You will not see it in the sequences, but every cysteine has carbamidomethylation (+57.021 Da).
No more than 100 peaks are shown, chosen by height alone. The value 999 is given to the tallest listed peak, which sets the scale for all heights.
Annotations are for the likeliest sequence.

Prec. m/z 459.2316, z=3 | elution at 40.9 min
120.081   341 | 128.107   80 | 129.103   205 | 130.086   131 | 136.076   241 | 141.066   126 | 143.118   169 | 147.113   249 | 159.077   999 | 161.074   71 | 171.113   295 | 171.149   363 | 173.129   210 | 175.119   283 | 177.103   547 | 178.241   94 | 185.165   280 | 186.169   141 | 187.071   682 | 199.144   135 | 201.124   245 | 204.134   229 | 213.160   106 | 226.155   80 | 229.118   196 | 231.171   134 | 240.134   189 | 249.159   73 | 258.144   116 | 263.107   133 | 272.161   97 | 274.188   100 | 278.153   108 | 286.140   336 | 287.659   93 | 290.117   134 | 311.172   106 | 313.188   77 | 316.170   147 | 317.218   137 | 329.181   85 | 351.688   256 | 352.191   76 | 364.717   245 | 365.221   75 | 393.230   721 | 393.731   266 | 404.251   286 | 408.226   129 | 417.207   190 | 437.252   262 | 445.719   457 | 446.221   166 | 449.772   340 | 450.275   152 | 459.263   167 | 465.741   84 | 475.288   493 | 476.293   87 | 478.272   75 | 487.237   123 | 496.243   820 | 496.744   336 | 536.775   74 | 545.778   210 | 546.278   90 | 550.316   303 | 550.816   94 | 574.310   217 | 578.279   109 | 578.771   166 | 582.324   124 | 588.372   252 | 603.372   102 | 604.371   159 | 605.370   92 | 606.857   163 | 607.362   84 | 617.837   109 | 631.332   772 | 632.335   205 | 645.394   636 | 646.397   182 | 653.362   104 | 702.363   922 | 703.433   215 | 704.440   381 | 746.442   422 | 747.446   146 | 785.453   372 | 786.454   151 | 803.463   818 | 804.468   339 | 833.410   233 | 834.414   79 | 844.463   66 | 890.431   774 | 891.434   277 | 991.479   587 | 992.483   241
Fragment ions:
| m/z | ion |
|---|---|
| 175.119 | y1 +R |
| 274.188 | y2 +V |
| 437.252 | y3 +Y |
| 574.310 | y4 +H |
| 287.659 | y4++ |
| 631.332 | y5 +G |
| 316.170 | y5++ |
| 702.363 | y6 +A |
| 351.688 | y6++ |
| 833.410 | y7 +M |
| 417.207 | y7++ |
| 890.431 | y8 +G |
| 445.719 | y8++ |
| 991.479 | y9 +T |
| 496.243 | y9++ |
| 545.778 | y10++ +V |
| 187.071 | b2 +DA |
| 286.140 | b3 +V |
| 487.237 | y9-H2O++ |
| 536.775 | y10-H2O++ |
| 159.077 | a2 |
| 258.144 | a3 |
| 290.117 | int(TGM) |
| 136.076 | imm. Y |
| 352.191 | y6++ M+1 |
| 446.221 | y8++ M+1 |
| 496.744 | y9++ M+1 |
| 546.278 | y10++ M+1 |
| 632.335 | y5 M+1 |
| 834.414 | y7 M+1 |
| 891.434 | y8 M+1 |
| 992.483 | y9 M+1 |
Putative peptide: DAVVTGMAGHYVR
Probability correct: 0.99
Also possible: none
Modifications: none
Mass error: +1.1 ppm
Intensity explained: 43%
Order taken from the database: D1-A2

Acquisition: Organism(s): Moorella thermoacetica ATCC 39073. Experimental condition: strain: ATCC 39073. enzyme=trypsin. Precursors were fragmented using HCD; instrument: Orbitrap Fusion Lumos.